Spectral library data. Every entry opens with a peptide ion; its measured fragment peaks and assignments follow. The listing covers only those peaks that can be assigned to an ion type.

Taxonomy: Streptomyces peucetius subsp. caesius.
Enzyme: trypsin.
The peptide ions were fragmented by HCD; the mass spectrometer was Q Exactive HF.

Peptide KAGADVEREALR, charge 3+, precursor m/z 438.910
| 101.071 | 85 | <internal AG-CO>
| 101.108 | 56 | <a1>
| 112.087 | 63 | <imm(R-NH3)>
| 129.066 | 73 | <internal AG>
| 158.092 | 96 | <y1-NH3>
| 175.120 | 437 | <y1>
| 183.114 | 49 | <b2-NH3>
| 244.092 | 64 | <internal GAD>
| 315.129 | 57 | <internal AGAD>
| 322.695 | 98 | <y5 2+>
| 359.241 | 90 | <y3>
| 433.232 | 81 | <prec-NH3 3+>
| 436.752 | 234 | <y7 2+>
| 488.284 | 64 | <y4>
| 494.268 | 51 | <y8 2+>
| 558.294 | 439 | <y10 2+>
| 593.813 | 999 | <y11 2+>
| 756.403 | 59 | <y6-NH3>
Reliability: confident, 99%

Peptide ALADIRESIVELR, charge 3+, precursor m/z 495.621
| 112.087 | 23 | <imm(R-NH3)>
| 157.134 | 728 | <a2>
| 158.093 | 49 | <y1-NH3>
| 159.078 | 19 | <internal AD-CO>
| 175.119 | 177 | <y1>
| 185.129 | 208 | <b2>
| 187.071 | 11 | <internal AD>
| 201.124 | 43 | <internal SI>
| 229.118 | 23 | <internal DI>
| 270.192 | 20 | <y2-H2O>
| 271.177 | 49 | <y2-NH3>
| 288.203 | 440 | <y2>
| 300.156 | 14 | <internal LAD>
| 385.217 | 18 | <b7 2+>
| 399.232 | 15 | <y3-H2O>
| 400.220 | 13 | <y3-NH3>
| 417.246 | 36 | <y3>
| 456.255 | 17 | <internal ADIR>
| 486.270 | 14 | <internal IRES>
| 501.293 | 28 | <y8 2+>
| 516.314 | 69 | <y4>
| 548.827 | 23 | <y9-H2O 2+>
| 549.322 | 13 | <y9-NH3 2+>
| 557.834 | 999 | <y9 2+>
| 615.347 | 123 | <y10 2+>
| 629.396 | 22 | <y5>
| 650.865 | 542 | <y11 2+>
| 698.416 | 28 | <y6-H2O>
| 707.407 | 57 | <y12 2+>
| 827.464 | 139 | <y7-H2O>
| 845.474 | 73 | <y7>
| 984.545 | 23 | <y8-NH3>
Reliability: confident, 99%

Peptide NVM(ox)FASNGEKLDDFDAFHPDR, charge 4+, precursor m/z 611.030
| 175.119 | 584 | <y1>
| 186.124 | 999 | <a2>
| 214.119 | 306 | <b2>
| 262.634 | 122 | <y4 2+>
| 336.166 | 85 | <y5 2+>
| 370.172 | 61 | <y3-NH3>
| 371.683 | 61 | <y6 2+>
| 387.199 | 909 | <y3>
| 412.182 | 61 | <y10 3+>
| 524.259 | 353 | <y4>
| 671.322 | 156 | <y5>
| 738.338 | 85 | <y12 2+>
| 742.361 | 361 | <y6>
| 857.385 | 159 | <y7>
| 1004.446 | 128 | <y8>
| 1119.478 | 129 | <y9>
| 1234.505 | 127 | <y10>
| 1347.592 | 130 | <y11>
| 1348.596 | 148 | <y11 M+1>
Reliability: confident, 99%